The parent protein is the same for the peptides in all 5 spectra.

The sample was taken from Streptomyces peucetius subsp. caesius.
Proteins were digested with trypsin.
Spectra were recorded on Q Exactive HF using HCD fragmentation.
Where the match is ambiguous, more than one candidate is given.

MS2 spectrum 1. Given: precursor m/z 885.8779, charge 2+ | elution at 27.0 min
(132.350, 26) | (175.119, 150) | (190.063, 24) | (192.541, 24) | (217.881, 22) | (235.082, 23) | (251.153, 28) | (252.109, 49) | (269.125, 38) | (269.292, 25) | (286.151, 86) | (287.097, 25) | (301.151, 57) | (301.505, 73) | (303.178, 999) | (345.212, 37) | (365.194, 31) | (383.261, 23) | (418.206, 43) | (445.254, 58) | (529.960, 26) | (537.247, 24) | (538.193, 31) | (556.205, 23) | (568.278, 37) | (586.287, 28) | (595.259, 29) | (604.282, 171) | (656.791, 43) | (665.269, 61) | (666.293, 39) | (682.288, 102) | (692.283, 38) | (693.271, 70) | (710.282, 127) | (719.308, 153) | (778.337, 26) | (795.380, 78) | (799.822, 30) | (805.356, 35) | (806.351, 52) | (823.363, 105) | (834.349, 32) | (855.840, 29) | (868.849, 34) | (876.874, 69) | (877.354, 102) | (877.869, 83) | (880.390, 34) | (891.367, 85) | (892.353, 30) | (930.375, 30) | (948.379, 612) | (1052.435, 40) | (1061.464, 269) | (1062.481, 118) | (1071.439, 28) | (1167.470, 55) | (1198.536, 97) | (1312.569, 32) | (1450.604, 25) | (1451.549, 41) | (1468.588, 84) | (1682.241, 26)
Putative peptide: ATNGDNHLGGDDWDQR
Posterior probability: 99%
Matched peaks: 175.119 (y1 +R); 303.178 (y2 +Q); 418.206 (y3 +D); 604.282 (y4 +W); 719.308 (y5 +D); 834.349 (y6 +D); 891.367 (y7 +G); 948.379 (y8 +G); 1061.464 (y9 +L); 1198.536 (y10 +H); 1312.569 (y11 +N); 656.791 (y11^2); 799.822 (y14^2 +NGD); 710.282 (b7); 823.363 (b8 +L); 880.390 (b9 +G); 1052.435 (b11 +GD); 1167.470 (b12 +D); 1468.588 (b14 +WD); 286.151 (y2-NH3); 930.375 (y8-H2O); 269.125 (b3-H2O); 556.205 (b6-NH3); 692.283 (b7-H2O); 693.271 (b7-NH3); 805.356 (b8-H2O); 806.351 (b8-NH3); 1451.549 (b14-NH3); 682.288 (a7); 795.380 (a8); 876.874 (precursor-H2O^2); 877.354 (precursor-NH3^2); 252.109 (internal-NH); 287.097 (internal-NGD); 365.194 (internal-NHL)

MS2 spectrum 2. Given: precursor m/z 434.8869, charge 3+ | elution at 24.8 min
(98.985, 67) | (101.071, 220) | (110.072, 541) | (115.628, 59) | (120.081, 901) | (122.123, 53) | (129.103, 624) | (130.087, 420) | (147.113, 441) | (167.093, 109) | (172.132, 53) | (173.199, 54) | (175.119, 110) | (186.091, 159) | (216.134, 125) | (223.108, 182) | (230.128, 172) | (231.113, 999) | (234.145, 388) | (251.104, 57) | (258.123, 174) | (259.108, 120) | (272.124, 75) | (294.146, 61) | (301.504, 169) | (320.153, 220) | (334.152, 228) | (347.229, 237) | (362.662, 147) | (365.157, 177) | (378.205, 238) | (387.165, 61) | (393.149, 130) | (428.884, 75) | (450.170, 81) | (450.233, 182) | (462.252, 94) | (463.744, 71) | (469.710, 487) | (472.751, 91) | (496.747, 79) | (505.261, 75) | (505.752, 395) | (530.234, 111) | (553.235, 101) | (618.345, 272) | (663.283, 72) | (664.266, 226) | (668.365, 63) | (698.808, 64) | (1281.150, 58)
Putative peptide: QFQSGHGVDLSK
Posterior probability: 99%
Matched peaks: 147.113 (y1 +K); 234.145 (y2 +S); 347.229 (y3 +L); 462.252 (y4 +D); 618.345 (y6 +GV); 378.205 (y7^2 +H); 450.233 (y9^2 +SG); 129.103 (y1-H2O); 130.087 (y1-NH3); 216.134 (y2-H2O); 505.261 (y10-H2O^2); 505.752 (y10-NH3^2); 258.123 (b2-H2O); 259.108 (b2-NH3); 387.165 (b3-NH3); 530.234 (b5-H2O); 334.152 (b6-H2O^2); 362.662 (b7-H2O^2); 469.710 (b9-H2O^2); 101.071 (a1); 428.884 (precursor-H2O^3); 272.124 (internal-GVD); 110.072 (immonium H); 120.081 (immonium F)

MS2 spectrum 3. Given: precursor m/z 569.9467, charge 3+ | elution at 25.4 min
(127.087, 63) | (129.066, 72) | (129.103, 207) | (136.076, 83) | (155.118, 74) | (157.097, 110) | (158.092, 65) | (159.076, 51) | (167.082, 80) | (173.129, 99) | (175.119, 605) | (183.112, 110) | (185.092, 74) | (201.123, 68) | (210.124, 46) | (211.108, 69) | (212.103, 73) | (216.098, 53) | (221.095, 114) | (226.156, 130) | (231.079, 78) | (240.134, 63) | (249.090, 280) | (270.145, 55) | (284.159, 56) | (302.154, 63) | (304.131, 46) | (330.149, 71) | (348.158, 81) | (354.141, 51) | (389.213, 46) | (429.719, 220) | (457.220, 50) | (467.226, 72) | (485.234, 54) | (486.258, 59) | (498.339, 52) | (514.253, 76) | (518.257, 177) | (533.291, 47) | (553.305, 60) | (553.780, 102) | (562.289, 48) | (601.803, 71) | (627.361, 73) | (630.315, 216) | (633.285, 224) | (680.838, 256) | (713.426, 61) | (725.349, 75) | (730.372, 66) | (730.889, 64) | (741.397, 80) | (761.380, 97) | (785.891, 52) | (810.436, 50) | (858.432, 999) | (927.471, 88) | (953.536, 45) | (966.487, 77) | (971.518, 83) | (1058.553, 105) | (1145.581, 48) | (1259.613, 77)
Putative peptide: M(ox)TVTGGSSLPKDEVDR
Posterior probability: 99%
Matched peaks: 175.119 (y1 +R); 389.213 (y3 +VD); 518.257 (y4 +E); 633.285 (y5 +D); 761.380 (y6 +K); 858.432 (y7 +P); 429.719 (y7^2); 971.518 (y8 +L); 486.258 (y8^2); 1058.553 (y9 +S); 1145.581 (y10 +S); 601.803 (y11^2 +G); 1259.613 (y12 +G); 630.315 (y12^2); 680.838 (y13^2 +T); 730.372 (y14^2 +V); 249.090 (b2 +M(ox)T); 348.158 (b3 +V); 158.092 (y1-NH3); 185.092 (b2-CH4SO); 231.079 (b2-H2O); 284.159 (b3-CH4SO); 330.149 (b3-H2O); 221.095 (a2); 159.076 (internal-TG); 173.129 (internal-TV-CO); 183.112 (internal-TV-H2O); 201.123 (internal-TV); 216.098 (internal-TGG); 226.156 (internal-PK)

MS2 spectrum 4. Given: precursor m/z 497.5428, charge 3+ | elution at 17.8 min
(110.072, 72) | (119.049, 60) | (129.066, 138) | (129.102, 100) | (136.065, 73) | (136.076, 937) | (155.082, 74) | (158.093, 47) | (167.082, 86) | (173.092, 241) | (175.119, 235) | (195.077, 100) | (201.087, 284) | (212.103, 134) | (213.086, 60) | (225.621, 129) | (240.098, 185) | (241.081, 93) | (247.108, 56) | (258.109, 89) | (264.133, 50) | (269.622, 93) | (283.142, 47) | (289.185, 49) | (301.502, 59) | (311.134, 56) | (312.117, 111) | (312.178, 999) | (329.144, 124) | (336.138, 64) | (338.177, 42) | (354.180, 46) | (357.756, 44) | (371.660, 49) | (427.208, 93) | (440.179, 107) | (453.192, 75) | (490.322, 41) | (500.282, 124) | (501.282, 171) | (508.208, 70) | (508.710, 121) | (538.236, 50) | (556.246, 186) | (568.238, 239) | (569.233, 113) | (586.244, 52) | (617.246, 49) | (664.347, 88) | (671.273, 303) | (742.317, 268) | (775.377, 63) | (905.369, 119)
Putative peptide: QEAEQYADEDHR
Posterior probability: 99%
Matched peaks: 175.119 (y1 +R); 312.178 (y2 +H); 427.208 (y3 +D); 556.246 (y4 +E); 671.273 (y5 +D); 336.138 (y5^2); 742.317 (y6 +A); 371.660 (y6^2); 905.369 (y7 +Y); 453.192 (y7^2); 258.109 (b2 +QE); 329.144 (b3 +A); 586.244 (b5 +EQ); 158.093 (y1-NH3); 538.236 (y4-H2O); 269.622 (y4-H2O^2); 508.208 (y8-H2O^2); 508.710 (y8-NH3^2); 240.098 (b2-H2O); 241.081 (b2-NH3); 311.134 (b3-H2O); 312.117 (b3-NH3); 440.179 (b4-H2O); 568.238 (b5-H2O); 173.092 (internal-EA-CO); 201.087 (internal-EA); 110.072 (immonium H); 136.076 (immonium Y)

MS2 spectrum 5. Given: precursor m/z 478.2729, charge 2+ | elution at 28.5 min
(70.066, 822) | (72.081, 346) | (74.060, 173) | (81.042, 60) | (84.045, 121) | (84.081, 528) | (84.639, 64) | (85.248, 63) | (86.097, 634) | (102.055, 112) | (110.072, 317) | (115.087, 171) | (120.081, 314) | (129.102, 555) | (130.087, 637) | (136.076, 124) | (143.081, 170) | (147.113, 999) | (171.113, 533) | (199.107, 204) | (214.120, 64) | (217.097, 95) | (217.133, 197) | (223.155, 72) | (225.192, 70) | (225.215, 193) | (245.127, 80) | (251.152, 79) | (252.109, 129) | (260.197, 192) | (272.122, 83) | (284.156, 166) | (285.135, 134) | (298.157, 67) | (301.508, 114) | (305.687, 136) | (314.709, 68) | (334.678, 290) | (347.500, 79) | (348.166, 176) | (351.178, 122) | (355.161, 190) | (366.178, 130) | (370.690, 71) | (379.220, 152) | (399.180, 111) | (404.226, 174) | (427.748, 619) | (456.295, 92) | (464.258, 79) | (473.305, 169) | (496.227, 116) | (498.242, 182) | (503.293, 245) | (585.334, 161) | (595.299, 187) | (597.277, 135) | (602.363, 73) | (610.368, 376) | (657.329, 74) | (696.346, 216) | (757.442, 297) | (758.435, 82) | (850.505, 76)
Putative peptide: TPFHNVIK
Posterior probability: 99%
Matched peaks: 147.113 (y1 +K); 260.197 (y2 +I); 473.305 (y4 +NV); 610.368 (y5 +H); 305.687 (y5^2); 757.442 (y6 +F); 379.220 (y6^2); 427.748 (y7^2 +P); 199.107 (b2 +TP); 597.277 (b5 +FHN); 696.346 (b6 +V); 129.102 (y1-H2O); 130.087 (y1-NH3); 74.060 (a1); 171.113 (a2); 214.120 (internal-NV); 217.133 (internal-PF-CO); 245.127 (internal-PF); 252.109 (internal-HN); 285.135 (internal-FH); 351.178 (internal-HNV); 399.180 (internal-FHN); 464.258 (internal-HNVI); 496.227 (internal-PFHN); 498.242 (internal-FHNV); 595.299 (internal-PFHNV); 70.066 (immonium P); 72.081 (immonium V); 84.081 (immonium K-NH3); 86.097 (immonium L/I); 110.072 (immonium H); 120.081 (immonium F)

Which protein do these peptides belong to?
Chaperone protein DnaK (dnaK, A0ABY6IB50).

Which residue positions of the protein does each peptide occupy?
ATNGDNHLGGDDWDQR (190-205), QFQSGHGVDLSK (213-224), TPFHNVIK (288-295), MTVTGGSSLPKDEVDR (470-485), QEAEQYADEDHR (488-499).

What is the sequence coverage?
64 of 613 residues, which is 10%.